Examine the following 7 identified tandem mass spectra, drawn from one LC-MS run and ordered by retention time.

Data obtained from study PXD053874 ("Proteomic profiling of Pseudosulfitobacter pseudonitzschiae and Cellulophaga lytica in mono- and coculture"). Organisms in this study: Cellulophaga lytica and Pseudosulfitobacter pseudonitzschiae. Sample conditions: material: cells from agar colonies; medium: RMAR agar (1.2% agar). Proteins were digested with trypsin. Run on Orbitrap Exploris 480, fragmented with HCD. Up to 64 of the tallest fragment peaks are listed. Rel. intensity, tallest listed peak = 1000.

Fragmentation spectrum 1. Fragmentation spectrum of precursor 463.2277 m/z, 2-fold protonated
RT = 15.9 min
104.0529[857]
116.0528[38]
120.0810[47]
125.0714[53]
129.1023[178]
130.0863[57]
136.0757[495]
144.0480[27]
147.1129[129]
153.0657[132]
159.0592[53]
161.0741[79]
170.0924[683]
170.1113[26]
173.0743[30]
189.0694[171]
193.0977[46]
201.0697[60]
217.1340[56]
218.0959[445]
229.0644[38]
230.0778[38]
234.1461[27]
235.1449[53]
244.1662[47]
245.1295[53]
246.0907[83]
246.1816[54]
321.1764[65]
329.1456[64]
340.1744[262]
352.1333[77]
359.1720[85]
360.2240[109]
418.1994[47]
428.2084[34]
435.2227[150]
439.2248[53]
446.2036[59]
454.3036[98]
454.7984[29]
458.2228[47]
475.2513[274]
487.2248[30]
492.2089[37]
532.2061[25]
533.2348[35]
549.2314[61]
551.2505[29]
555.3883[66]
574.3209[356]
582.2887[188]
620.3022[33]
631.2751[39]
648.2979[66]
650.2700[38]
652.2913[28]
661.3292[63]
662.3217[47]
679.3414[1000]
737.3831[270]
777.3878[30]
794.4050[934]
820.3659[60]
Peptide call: MGYVDNVK
How sure: very high, 99%
Not ruled out: none close
PTMs: none
Monoisotopic mass: 924.4375 Da
Protein: Outer membrane chaperone Skp (OmpH) (Celly_1331, F0RHB7)
Organism: Cellulophaga lytica
Precursor neutral mass: 924.441 Da
Peak assignments:
104.0529[857] [Imm-M]
116.0528[38] [unknown]
120.0810[47] [unknown]
125.0714[53] [unknown]
129.1023[178] [y1-H2O]
130.0863[57] [y1-NH3]
136.0757[495] [Imm-Y]
144.0480[27] [unknown]
147.1129[129] [y1]
153.0657[132] [unknown]
159.0592[53] [unknown]
161.0741[79] [a2]
170.0924[683] [unknown]
170.1113[26] [unknown]
173.0743[30] [unknown]
189.0694[171] [b2]
193.0977[46] [unknown]
201.0697[60] [unknown]
217.1340[56] [unknown]
218.0959[445] [unknown]
229.0644[38] [unknown]
230.0778[38] [internal DN]
234.1461[27] [unknown]
235.1449[53] [unknown]
244.1662[47] [unknown]
245.1295[53] [unknown]
246.0907[83] [unknown]
246.1816[54] [y2]
321.1764[65] [unknown]
329.1456[64] [internal VDN]
340.1744[262] [unknown]
352.1333[77] [b3]
359.1720[85] [unknown]
360.2240[109] [y3]
418.1994[47] [unknown]
428.2084[34] [unknown]
435.2227[150] [unknown]
439.2248[53] [unknown]
446.2036[59] [unknown]
454.3036[98] [unknown]
454.7984[29] [unknown]
458.2228[47] [y4-NH3]
475.2513[274] [y4]
487.2248[30] [unknown]
492.2089[37] [internal YVDN]
532.2061[25] [unknown]
533.2348[35] [unknown]
549.2314[61] [unknown]
551.2505[29] [unknown]
555.3883[66] [unknown]
574.3209[356] [y5]
582.2887[188] [unknown]
620.3022[33] [unknown]
631.2751[39] [unknown]
648.2979[66] [unknown]
650.2700[38] [unknown]
652.2913[28] [unknown]
661.3292[63] [unknown]
662.3217[47] [unknown]
679.3414[1000] [unknown]
737.3831[270] [y6]
777.3878[30] [unknown]
794.4050[934] [y7]
820.3659[60] [unknown]

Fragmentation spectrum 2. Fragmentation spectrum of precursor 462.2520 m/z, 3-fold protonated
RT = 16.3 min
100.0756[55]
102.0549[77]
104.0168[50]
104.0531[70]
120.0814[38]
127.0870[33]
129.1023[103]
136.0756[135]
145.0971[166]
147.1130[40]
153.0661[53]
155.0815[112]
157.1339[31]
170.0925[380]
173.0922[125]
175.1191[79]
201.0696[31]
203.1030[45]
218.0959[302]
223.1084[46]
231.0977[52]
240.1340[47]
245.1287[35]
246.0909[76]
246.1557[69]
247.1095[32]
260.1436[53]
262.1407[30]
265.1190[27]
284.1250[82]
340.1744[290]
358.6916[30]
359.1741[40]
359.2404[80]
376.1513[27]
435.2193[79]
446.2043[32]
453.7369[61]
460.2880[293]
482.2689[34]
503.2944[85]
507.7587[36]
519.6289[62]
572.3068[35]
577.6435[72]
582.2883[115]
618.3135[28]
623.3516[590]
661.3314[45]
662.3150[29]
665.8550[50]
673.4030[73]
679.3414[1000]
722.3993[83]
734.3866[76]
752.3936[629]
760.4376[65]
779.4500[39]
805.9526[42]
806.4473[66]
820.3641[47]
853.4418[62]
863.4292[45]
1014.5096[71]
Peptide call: IEKPEAVENIDK
How sure: high, 90%
Not ruled out: none close
PTMs: none
Monoisotopic mass: 1383.7246 Da
Protein: Pyruvate kinase (Celly_1256, F0RGQ5)
Organism: Cellulophaga lytica
Precursor neutral mass: 1383.734 Da
Peak assignments:
100.0756[55] [unknown]
102.0549[77] [Imm-E]
104.0168[50] [unknown]
104.0531[70] [unknown]
120.0814[38] [unknown]
127.0870[33] [unknown]
129.1023[103] [y1-H2O]
136.0756[135] [unknown]
145.0971[166] [unknown]
147.1130[40] [y1]
153.0661[53] [unknown]
155.0815[112] [unknown]
157.1339[31] [unknown]
170.0925[380] [unknown]
173.0922[125] [unknown]
175.1191[79] [unknown]
201.0696[31] [unknown]
203.1030[45] [unknown]
218.0959[302] [unknown]
223.1084[46] [unknown]
231.0977[52] [unknown]
240.1340[47] [unknown]
245.1287[35] [unknown]
246.0909[76] [unknown]
246.1557[69] [unknown]
247.1095[32] [unknown]
260.1436[53] [unknown]
262.1407[30] [y2]
265.1190[27] [unknown]
284.1250[82] [unknown]
340.1744[290] [unknown]
358.6916[30] [unknown]
359.1741[40] [unknown]
359.2404[80] [unknown]
376.1513[27] [unknown]
435.2193[79] [unknown]
446.2043[32] [unknown]
453.7369[61] [unknown]
460.2880[293] [unknown]
482.2689[34] [unknown]
503.2944[85] [unknown]
507.7587[36] [y9^2+]
519.6289[62] [unknown]
572.3068[35] [unknown]
577.6435[72] [unknown]
582.2883[115] [unknown]
618.3135[28] [y5]
623.3516[590] [unknown]
661.3314[45] [unknown]
662.3150[29] [unknown]
665.8550[50] [unknown]
673.4030[73] [unknown]
679.3414[1000] [unknown]
722.3993[83] [unknown]
734.3866[76] [unknown]
752.3936[629] [unknown]
760.4376[65] [unknown]
779.4500[39] [unknown]
805.9526[42] [unknown]
806.4473[66] [unknown]
820.3641[47] [unknown]
853.4418[62] [unknown]
863.4292[45] [unknown]
1014.5096[71] [y9]
Probable second peptide in the scan: ATEYTLAR/2 at m/z 462.74, with 173.0922 [b2] | 175.1191 [y1] | 246.1557 [y2] | 359.2404 [y3] | 460.2880 [y4] | 623.3516 [y5] | 752.3936 [y6] | 853.4418 [y7]

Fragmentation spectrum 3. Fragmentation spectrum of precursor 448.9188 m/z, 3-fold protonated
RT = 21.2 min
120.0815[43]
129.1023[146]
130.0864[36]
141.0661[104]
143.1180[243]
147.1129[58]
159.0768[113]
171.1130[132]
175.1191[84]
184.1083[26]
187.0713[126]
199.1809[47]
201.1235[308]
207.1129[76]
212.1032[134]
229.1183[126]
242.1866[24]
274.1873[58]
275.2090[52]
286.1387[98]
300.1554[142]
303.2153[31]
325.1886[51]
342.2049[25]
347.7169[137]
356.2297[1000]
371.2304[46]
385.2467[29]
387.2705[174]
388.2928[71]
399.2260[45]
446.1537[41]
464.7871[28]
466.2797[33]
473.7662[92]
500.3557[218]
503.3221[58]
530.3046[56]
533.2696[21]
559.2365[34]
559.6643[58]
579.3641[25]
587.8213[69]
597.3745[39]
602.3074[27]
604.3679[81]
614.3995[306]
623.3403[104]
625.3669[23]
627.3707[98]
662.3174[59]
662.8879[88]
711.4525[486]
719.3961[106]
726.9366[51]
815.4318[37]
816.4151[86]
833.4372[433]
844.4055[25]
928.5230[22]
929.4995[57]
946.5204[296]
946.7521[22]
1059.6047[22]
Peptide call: VADIINDTDLKK
How sure: very high, 99%
Not ruled out: none close
PTMs: none
Monoisotopic mass: 1343.7296 Da
Protein: Outer membrane protein assembly complex, YaeT protein (Celly_1946, F0RD67)
Organism: Cellulophaga lytica
Precursor neutral mass: 1343.735 Da
Peak assignments:
120.0815[43] [unknown]
129.1023[146] [y1-H2O]
130.0864[36] [y1-NH3]
141.0661[104] [unknown]
143.1180[243] [a2]
147.1129[58] [y1]
159.0768[113] [unknown]
171.1130[132] [b2]
175.1191[84] [unknown]
184.1083[26] [unknown]
187.0713[126] [unknown]
199.1809[47] [unknown]
201.1235[308] [unknown]
207.1129[76] [unknown]
212.1032[134] [unknown]
229.1183[126] [unknown]
242.1866[24] [unknown]
274.1873[58] [unknown]
275.2090[52] [y2]
286.1387[98] [b3]
300.1554[142] [internal ADI]
303.2153[31] [unknown]
325.1886[51] [unknown]
342.2049[25] [internal DII]
347.7169[137] [unknown]
356.2297[1000] [unknown]
371.2304[46] [a4]
385.2467[29] [unknown]
387.2705[174] [unknown]
388.2928[71] [y3]
399.2260[45] [b4]
446.1537[41] [internal NDTD]
464.7871[28] [unknown]
466.2797[33] [unknown]
473.7662[92] [y8^2+]
500.3557[218] [unknown]
503.3221[58] [y4]
530.3046[56] [y9^2+]
533.2696[21] [unknown]
559.2365[34] [unknown]
559.6643[58] [unknown]
579.3641[25] [unknown]
587.8213[69] [y10^2+]
597.3745[39] [unknown]
602.3074[27] [unknown]
604.3679[81] [y5]
614.3995[306] [unknown]
623.3403[104] [y11^2+]
625.3669[23] [unknown]
627.3707[98] [unknown]
662.3174[59] [unknown]
662.8879[88] [unknown]
711.4525[486] [unknown]
719.3961[106] [y6]
726.9366[51] [unknown]
815.4318[37] [y7-H2O]
816.4151[86] [y7-NH3]
833.4372[433] [y7]
844.4055[25] [unknown]
928.5230[22] [y8-H2O]
929.4995[57] [y8-NH3]
946.5204[296] [y8]
946.7521[22] [unknown]
1059.6047[22] [y9]
Probable second peptide in the scan: ADPNILVR/2 at m/z 449.26, with 175.1191 [y1] | 187.0713 [b2] | 274.1873 [y2] | 387.2705 [y3] | 500.3557 [y4] | 614.3995 [y5] | 711.4525 [y6]

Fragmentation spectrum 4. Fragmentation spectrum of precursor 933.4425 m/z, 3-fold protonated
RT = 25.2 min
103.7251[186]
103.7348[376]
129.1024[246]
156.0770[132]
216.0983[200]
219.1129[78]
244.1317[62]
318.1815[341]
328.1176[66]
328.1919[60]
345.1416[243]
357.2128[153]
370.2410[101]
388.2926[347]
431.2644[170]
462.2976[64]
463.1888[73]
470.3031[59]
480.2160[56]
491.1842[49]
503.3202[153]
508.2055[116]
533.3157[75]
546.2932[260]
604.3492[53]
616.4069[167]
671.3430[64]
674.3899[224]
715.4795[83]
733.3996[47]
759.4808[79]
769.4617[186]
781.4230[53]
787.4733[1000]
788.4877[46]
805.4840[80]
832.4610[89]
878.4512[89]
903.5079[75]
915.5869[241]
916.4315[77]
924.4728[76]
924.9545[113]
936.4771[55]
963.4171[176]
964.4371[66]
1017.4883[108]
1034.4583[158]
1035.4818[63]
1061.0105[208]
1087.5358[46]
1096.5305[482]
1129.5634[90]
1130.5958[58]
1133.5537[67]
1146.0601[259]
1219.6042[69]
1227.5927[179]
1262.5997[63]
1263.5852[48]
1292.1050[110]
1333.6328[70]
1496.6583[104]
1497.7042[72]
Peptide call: TNEYVASYDNENRIPNHGFDTITK
How sure: high, 90%
Not ruled out: none close
PTMs: none
Monoisotopic mass: 2797.2944 Da
Protein: DNA mismatch repair protein MutS domain protein (Celly_2831, F0RBJ8)
Organism: Cellulophaga lytica
Precursor neutral mass: 2797.306 Da
Peak assignments:
103.7251[186] [unknown]
103.7348[376] [unknown]
129.1024[246] [y1-H2O]
156.0770[132] [unknown]
216.0983[200] [b2]
219.1129[78] [unknown]
244.1317[62] [unknown]
318.1815[341] [unknown]
328.1176[66] [b3-NH3]
328.1919[60] [unknown]
345.1416[243] [b3]
357.2128[153] [unknown]
370.2410[101] [unknown]
388.2926[347] [unknown]
431.2644[170] [unknown]
462.2976[64] [y4]
463.1888[73] [unknown]
470.3031[59] [unknown]
480.2160[56] [unknown]
491.1842[49] [b4-NH3]
503.3202[153] [unknown]
508.2055[116] [b4]
533.3157[75] [unknown]
546.2932[260] [unknown]
604.3492[53] [unknown]
616.4069[167] [unknown]
671.3430[64] [unknown]
674.3899[224] [unknown]
715.4795[83] [unknown]
733.3996[47] [unknown]
759.4808[79] [unknown]
769.4617[186] [unknown]
781.4230[53] [y7]
787.4733[1000] [unknown]
788.4877[46] [unknown]
805.4840[80] [unknown]
832.4610[89] [unknown]
878.4512[89] [y15^2+]
903.5079[75] [unknown]
915.5869[241] [unknown]
916.4315[77] [unknown]
924.4728[76] [unknown]
924.9545[113] [unknown]
936.4771[55] [unknown]
963.4171[176] [unknown]
964.4371[66] [unknown]
1017.4883[108] [y17^2+]
1034.4583[158] [unknown]
1035.4818[63] [unknown]
1061.0105[208] [y18^2+]
1087.5358[46] [y19-H2O^2+]
1096.5305[482] [y19^2+]
1129.5634[90] [y10]
1130.5958[58] [unknown]
1133.5537[67] [unknown]
1146.0601[259] [y20^2+]
1219.6042[69] [unknown]
1227.5927[179] [y21^2+]
1262.5997[63] [unknown]
1263.5852[48] [unknown]
1292.1050[110] [y22^2+]
1333.6328[70] [unknown]
1496.6583[104] [unknown]
1497.7042[72] [unknown]

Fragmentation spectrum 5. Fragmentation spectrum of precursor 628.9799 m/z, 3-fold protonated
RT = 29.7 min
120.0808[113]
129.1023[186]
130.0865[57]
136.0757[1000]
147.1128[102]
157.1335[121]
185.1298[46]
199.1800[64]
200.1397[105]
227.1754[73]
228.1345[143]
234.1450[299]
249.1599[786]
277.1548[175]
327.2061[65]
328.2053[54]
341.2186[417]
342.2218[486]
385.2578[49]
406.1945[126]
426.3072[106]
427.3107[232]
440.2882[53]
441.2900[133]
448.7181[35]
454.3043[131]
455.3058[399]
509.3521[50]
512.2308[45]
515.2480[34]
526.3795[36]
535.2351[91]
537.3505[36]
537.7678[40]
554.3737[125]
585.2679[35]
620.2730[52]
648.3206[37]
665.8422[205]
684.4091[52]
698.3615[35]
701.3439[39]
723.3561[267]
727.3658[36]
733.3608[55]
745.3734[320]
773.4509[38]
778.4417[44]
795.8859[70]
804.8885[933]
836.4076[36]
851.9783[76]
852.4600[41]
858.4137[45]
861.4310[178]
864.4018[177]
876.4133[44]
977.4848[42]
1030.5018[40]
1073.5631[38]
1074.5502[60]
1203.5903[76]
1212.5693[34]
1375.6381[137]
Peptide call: YLYDANRIMPLEGDSK
How sure: very high, 99%
Not ruled out: none close
PTMs: none
Monoisotopic mass: 1883.9087 Da
Protein: Phosphoglycerate dehydrogenase (Celly_2991, F0RCS6)
Organism: Cellulophaga lytica
Precursor neutral mass: 1883.918 Da
Peak assignments:
120.0808[113] [unknown]
129.1023[186] [y1-H2O]
130.0865[57] [y1-NH3]
136.0757[1000] [Imm-Y]
147.1128[102] [y1]
157.1335[121] [unknown]
185.1298[46] [unknown]
199.1800[64] [unknown]
200.1397[105] [unknown]
227.1754[73] [unknown]
228.1345[143] [unknown]
234.1450[299] [y2]
249.1599[786] [a2]
277.1548[175] [b2]
327.2061[65] [unknown]
328.2053[54] [unknown]
341.2186[417] [unknown]
342.2218[486] [unknown]
385.2578[49] [unknown]
406.1945[126] [y4]
426.3072[106] [unknown]
427.3107[232] [unknown]
440.2882[53] [unknown]
441.2900[133] [unknown]
448.7181[35] [b7^2+]
454.3043[131] [unknown]
455.3058[399] [unknown]
509.3521[50] [unknown]
512.2308[45] [unknown]
515.2480[34] [unknown]
526.3795[36] [unknown]
535.2351[91] [y5]
537.3505[36] [unknown]
537.7678[40] [unknown]
554.3737[125] [unknown]
585.2679[35] [unknown]
620.2730[52] [unknown]
648.3206[37] [y6]
665.8422[205] [y12^2+]
684.4091[52] [unknown]
698.3615[35] [unknown]
701.3439[39] [unknown]
723.3561[267] [y13^2+]
727.3658[36] [y7-H2O]
733.3608[55] [unknown]
745.3734[320] [y7]
773.4509[38] [unknown]
778.4417[44] [unknown]
795.8859[70] [y14-H2O^2+]
804.8885[933] [y14^2+]
836.4076[36] [unknown]
851.9783[76] [unknown]
852.4600[41] [unknown]
858.4137[45] [unknown]
861.4310[178] [y15^2+]
864.4018[177] [unknown]
876.4133[44] [y8]
977.4848[42] [unknown]
1030.5018[40] [unknown]
1073.5631[38] [unknown]
1074.5502[60] [unknown]
1203.5903[76] [unknown]
1212.5693[34] [unknown]
1375.6381[137] [unknown]

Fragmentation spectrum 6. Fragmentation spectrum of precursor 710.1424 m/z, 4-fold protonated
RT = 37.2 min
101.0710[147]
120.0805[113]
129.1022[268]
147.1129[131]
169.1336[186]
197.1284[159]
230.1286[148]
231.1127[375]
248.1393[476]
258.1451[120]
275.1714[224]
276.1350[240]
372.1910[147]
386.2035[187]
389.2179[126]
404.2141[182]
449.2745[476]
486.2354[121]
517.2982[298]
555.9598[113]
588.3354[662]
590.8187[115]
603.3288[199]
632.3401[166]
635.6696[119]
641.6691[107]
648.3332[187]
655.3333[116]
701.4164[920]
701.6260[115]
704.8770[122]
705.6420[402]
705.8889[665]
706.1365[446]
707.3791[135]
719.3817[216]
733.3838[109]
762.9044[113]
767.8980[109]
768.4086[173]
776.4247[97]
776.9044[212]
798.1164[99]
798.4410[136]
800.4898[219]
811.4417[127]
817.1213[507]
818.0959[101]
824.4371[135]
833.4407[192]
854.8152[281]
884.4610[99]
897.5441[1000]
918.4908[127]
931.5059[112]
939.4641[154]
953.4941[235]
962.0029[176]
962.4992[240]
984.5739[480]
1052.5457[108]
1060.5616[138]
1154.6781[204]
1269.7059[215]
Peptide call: QFLGGLERPDVDKIDGLSPVIAIEQK
How sure: very high, 99%
Not ruled out: none close
PTMs: none
Monoisotopic mass: 2836.5335 Da
Protein: UvrABC system protein A (Celly_2782, F0RB22)
Organism: Cellulophaga lytica
Precursor neutral mass: 2836.540 Da
Peak assignments:
101.0710[147] [a1]
120.0805[113] [Imm-F]
129.1022[268] [y1-H2O]
147.1129[131] [y1]
169.1336[186] [internal PV-CO]
197.1284[159] [internal PV]
230.1286[148] [unknown]
231.1127[375] [unknown]
248.1393[476] [a2]
258.1451[120] [y2-NH3]
275.1714[224] [y2]
276.1350[240] [b2]
372.1910[147] [b3-NH3]
386.2035[187] [y3-H2O]
389.2179[126] [b3]
404.2141[182] [y3]
449.2745[476] [y8^2+]
486.2354[121] [b5-NH3]
517.2982[298] [y4]
555.9598[113] [unknown]
588.3354[662] [y5]
590.8187[115] [unknown]
603.3288[199] [unknown]
632.3401[166] [unknown]
635.6696[119] [unknown]
641.6691[107] [unknown]
648.3332[187] [unknown]
655.3333[116] [b12-H2O^2+]
701.4164[920] [y6]
701.6260[115] [unknown]
704.8770[122] [unknown]
705.6420[402] [precursor-H2O^4+]
705.8889[665] [precursor-NH3^4+]
706.1365[446] [precursor-NH3^4+ isotope]
707.3791[135] [unknown]
719.3817[216] [b13-H2O^2+]
733.3838[109] [unknown]
762.9044[113] [unknown]
767.8980[109] [unknown]
768.4086[173] [unknown]
776.4247[97] [unknown]
776.9044[212] [unknown]
798.1164[99] [unknown]
798.4410[136] [unknown]
800.4898[219] [y7]
811.4417[127] [unknown]
817.1213[507] [y23^3+]
818.0959[101] [unknown]
824.4371[135] [unknown]
833.4407[192] [b15-H2O^2+]
854.8152[281] [y24^3+]
884.4610[99] [b8-NH3]
897.5441[1000] [y8]
918.4908[127] [b17-H2O^2+]
931.5059[112] [unknown]
939.4641[154] [unknown]
953.4941[235] [unknown]
962.0029[176] [b18-H2O^2+]
962.4992[240] [b18-NH3^2+]
984.5739[480] [y9]
1052.5457[108] [unknown]
1060.5616[138] [b20-NH3^2+]
1154.6781[204] [y11]
1269.7059[215] [y12]

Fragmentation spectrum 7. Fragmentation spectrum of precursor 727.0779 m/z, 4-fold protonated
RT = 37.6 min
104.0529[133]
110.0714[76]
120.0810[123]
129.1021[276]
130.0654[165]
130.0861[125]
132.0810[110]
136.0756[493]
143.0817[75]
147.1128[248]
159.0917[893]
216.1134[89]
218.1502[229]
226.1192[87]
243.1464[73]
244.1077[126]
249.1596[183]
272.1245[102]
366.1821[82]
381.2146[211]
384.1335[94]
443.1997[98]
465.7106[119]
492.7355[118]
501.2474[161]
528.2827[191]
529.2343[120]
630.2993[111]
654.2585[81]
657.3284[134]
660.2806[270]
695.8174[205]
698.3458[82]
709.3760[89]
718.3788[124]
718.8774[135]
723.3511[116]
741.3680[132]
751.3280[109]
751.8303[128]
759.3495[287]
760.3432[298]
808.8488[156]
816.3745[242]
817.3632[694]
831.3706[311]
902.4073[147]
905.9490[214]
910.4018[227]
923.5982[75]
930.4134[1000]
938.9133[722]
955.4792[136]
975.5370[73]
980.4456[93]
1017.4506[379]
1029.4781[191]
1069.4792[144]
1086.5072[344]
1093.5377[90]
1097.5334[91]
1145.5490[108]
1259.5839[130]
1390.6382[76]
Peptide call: YIDHMVGNVGWNEMNKWC[+71.0371]EFYAK
How sure: high, 90%
Not ruled out: none close
Protein: 4-hydroxyphenylpyruvate dioxygenase (Celly_1077, F0REV1)
Organism: Cellulophaga lytica
Precursor neutral mass: 2904.282 Da
Peak assignments:
104.0529[133] [Imm-M]
110.0714[76] [Imm-H]
120.0810[123] [Imm-F]
129.1021[276] [y1-H2O]
130.0654[165] [unknown]
130.0861[125] [y1-NH3]
132.0810[110] [unknown]
136.0756[493] [Imm-Y]
143.0817[75] [unknown]
147.1128[248] [y1]
159.0917[893] [Imm-W]
216.1134[89] [internal GW-CO]
218.1502[229] [y2]
226.1192[87] [unknown]
243.1464[73] [internal NK]
244.1077[126] [internal GW]
249.1596[183] [a2]
272.1245[102] [unknown]
366.1821[82] [unknown]
381.2146[211] [y3]
384.1335[94] [internal DHM]
443.1997[98] [unknown]
465.7106[119] [b8^2+]
492.7355[118] [unknown]
501.2474[161] [a4]
528.2827[191] [y4]
529.2343[120] [b4]
630.2993[111] [y9^2+]
654.2585[81] [unknown]
657.3284[134] [y5]
660.2806[270] [b5]
695.8174[205] [y10^2+]
698.3458[82] [unknown]
709.3760[89] [unknown]
718.3788[124] [unknown]
718.8774[135] [unknown]
723.3511[116] [unknown]
741.3680[132] [unknown]
751.3280[109] [y11-H2O^2+]
751.8303[128] [y11-NH3^2+]
759.3495[287] [b6]
760.3432[298] [y11^2+]
808.8488[156] [y12-NH3^2+]
816.3745[242] [b7]
817.3632[694] [y12^2+]
831.3706[311] [y6]
902.4073[147] [unknown]
905.9490[214] [unknown]
910.4018[227] [y13^2+]
923.5982[75] [unknown]
930.4134[1000] [b8]
938.9133[722] [y14^2+]
955.4792[136] [unknown]
975.5370[73] [unknown]
980.4456[93] [unknown]
1017.4506[379] [y7]
1029.4781[191] [b9]
1069.4792[144] [b10-NH3]
1086.5072[344] [b10]
1093.5377[90] [unknown]
1097.5334[91] [unknown]
1145.5490[108] [y8]
1259.5839[130] [y9]
1390.6382[76] [y10]